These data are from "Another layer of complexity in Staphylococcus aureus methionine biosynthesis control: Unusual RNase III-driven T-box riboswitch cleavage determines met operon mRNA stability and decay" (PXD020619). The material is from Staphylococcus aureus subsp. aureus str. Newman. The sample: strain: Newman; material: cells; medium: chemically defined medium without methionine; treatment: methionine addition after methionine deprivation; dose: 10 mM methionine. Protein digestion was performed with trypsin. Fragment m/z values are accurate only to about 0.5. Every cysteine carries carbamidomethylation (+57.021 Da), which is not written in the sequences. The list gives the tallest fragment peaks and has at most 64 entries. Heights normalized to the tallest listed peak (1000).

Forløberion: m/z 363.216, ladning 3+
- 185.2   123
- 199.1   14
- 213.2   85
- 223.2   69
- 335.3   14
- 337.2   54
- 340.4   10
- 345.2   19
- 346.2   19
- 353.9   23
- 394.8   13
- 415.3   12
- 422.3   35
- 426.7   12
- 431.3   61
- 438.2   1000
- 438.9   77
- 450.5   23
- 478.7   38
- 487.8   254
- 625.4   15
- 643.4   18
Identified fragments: 185.2 a2, 213.2 b2, 223.2 y4^2+, 337.2 y6^2+, 438.2 y8^2+, 478.7 y9-H2O^2+, 487.8 y9^2+, 643.4 b6
Proposed sequence: IVSDLDLKGK
Reliability: 99%
Not ruled out: none in contention
Chemical formula: C48H86N12O16
Calculated monoisotopic mass: 1086.6285 Da
Matched intensity: 83%
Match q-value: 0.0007
Neutral mass: 1086.626 Da